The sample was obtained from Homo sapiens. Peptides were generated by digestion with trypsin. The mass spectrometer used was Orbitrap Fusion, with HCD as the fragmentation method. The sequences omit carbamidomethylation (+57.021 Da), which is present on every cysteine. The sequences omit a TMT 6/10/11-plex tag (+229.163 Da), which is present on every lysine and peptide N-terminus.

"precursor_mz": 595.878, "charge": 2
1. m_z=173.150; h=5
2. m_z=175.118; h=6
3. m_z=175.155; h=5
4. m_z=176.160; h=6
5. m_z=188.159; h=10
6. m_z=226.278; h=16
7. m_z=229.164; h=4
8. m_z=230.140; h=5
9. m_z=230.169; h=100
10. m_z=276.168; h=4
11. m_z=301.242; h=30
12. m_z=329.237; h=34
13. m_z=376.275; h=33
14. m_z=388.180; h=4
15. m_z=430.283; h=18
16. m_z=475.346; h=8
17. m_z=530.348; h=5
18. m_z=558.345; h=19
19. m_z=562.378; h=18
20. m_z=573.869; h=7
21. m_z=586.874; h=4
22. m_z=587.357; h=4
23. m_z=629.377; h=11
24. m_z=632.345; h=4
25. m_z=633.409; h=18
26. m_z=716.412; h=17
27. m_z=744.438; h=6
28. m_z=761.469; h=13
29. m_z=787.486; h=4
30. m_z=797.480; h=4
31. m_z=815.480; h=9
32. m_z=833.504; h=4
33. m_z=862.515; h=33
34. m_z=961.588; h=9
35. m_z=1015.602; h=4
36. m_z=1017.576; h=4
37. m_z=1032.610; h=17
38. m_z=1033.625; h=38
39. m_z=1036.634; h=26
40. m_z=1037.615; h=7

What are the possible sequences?
VTQASVK
Confidence in the match: almost certain, 99%

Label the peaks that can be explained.
tag ion 230.17, b1 329.24, y6 862.52, y1 376.28, a1 301.24, b3 558.35, y4 633.41, y3 562.38, b2 430.28, b5 716.41, y5 761.47, b4 629.38, b6 815.48, y2 475.35, y5-NH3 744.44, a3 530.35, p-H2O^2 586.87, b6-H2O 797.48, p-NH3^2 587.36, a6 787.49, int(TQAS) 388.18

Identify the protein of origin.
Tubby-related protein 1 (TULP1, O00294), residues 483 to 489; it is shared, with other genes numbering 2.

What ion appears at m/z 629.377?
The identity of the m/z 629.377 peak is b4: the first 4 residues (VTQA), charge 1+.

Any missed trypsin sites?
No missed cleavages.